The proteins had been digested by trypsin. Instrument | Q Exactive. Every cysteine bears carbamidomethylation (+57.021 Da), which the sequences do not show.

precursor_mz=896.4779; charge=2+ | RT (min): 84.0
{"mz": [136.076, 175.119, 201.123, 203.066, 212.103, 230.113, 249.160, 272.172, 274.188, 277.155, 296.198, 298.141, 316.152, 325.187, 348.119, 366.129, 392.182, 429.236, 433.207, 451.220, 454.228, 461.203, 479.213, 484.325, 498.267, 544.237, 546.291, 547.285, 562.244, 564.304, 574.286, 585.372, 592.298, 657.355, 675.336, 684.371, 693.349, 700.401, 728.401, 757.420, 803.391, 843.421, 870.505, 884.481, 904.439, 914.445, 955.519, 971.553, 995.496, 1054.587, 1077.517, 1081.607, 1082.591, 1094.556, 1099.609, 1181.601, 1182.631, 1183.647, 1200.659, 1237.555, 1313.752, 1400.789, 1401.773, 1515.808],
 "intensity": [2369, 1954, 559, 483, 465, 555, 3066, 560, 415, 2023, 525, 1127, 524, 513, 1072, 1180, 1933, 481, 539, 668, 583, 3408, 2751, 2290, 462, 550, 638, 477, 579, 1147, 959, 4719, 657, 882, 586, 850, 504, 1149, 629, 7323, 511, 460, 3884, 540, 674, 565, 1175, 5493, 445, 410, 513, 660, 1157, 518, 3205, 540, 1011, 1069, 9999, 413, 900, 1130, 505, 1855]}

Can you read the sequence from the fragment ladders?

The precursor has m/z 896.4779 and charge 2+, which gives a neutral mass of 1790.941 Da.

The y ions, taken from the C-terminus, build up from water plus a proton (19.018):
y1 175.119: +156.101 = R
y2 274.188: +99.069 = V
y4 484.325: +210.137 = a gap consistent with L/I + P
y5 585.372: +101.047 = T
y6 700.401: +115.029 = D
y7 757.420: +57.019 = G
y8 870.505: +113.085 = L/I
y9 971.553: +101.048 = T
y10 1099.609: +128.056 = Q
y11 1200.659: +101.050 = T
y12 1313.752: +113.093 = L/I
y14 1515.808: +202.056 = a gap consistent with D + S
Beyond the last y ion, up to the whole peptide (MH+): 276.14 = a gap consistent with L/I + Y

Stepping through the b ions from the N-terminus, beginning from a proton (1.007):
b2 277.155: +276.148 = a gap consistent with L/I + Y
b3 392.182: +115.027 = D
b4 479.213: +87.031 = S
b5 592.298: +113.085 = L/I
b6 693.349: +101.051 = T

Together the steps give [gap 276.148]DSLTQTLGDT[gap 210.137]VR, with each open stretch written as its mass. I and L are not distinguished.

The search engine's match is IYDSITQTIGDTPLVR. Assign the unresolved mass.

276.148 Da is IY, whose residues add up to 276.147.
210.137 Da is PL, whose residues add up to 210.137.
Calculated mass 1790.941 Da; observed 1790.941 Da.

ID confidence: confident
Fragment matches: 136.076 -> imm(Y) | 175.119 -> y1 | 201.123 -> int(SI) | 203.066 -> int(DS) | 212.103 -> int(TQ-H2O) | 230.113 -> int(TQ) | 249.160 -> a2 | 274.188 -> y2 | 277.155 -> b2 | 298.141 -> int(DSI-H2O) | 316.152 -> int(DSI) | 348.119 -> int(YDS-H2O) | 366.129 -> int(YDS) | 392.182 -> b3 | 451.220 -> a4 | 461.203 -> b4-H2O | 479.213 -> b4 | 484.325 -> y4 | 564.304 -> a5 | 574.286 -> b5-H2O | 585.372 -> y5 | 592.298 -> b5 | 675.336 -> b6-H2O | 693.349 -> b6 | 700.401 -> y6 | 757.420 -> y7 | 803.391 -> b7-H2O | 870.505 -> y8 | 904.439 -> b8-H2O | 971.553 -> y9 | 1081.607 -> y10-H2O | 1082.591 -> y10-NH3 | 1099.609 -> y10 | 1200.659 -> y11 | 1313.752 -> y12 | 1515.808 -> y14